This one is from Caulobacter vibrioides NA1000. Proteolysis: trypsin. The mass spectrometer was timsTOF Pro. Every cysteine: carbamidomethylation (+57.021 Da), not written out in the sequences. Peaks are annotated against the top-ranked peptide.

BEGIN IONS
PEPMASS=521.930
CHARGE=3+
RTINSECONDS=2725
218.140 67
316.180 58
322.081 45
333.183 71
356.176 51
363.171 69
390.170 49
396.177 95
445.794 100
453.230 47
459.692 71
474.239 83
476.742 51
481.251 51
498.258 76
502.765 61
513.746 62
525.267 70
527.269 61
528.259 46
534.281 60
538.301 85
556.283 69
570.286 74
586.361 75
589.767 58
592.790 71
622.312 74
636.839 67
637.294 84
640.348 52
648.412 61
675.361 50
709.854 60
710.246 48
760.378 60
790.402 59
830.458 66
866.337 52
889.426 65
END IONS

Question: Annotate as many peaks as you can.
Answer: 538.30: y4; 675.36: y5 +H; 636.84: y10^2; 363.17: b4; 760.38: b7 +HLF; 889.43: b8 +E; 513.75: b9^2 +H; 570.29: b10^2 +L; 592.79: y9-NH3^2

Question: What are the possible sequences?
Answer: SGFAHLFEHLMFK
Estimated probability: 99%
Not ruled out: -

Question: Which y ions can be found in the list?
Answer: y4, y5 and y10.

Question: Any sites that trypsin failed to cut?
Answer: Count: 0.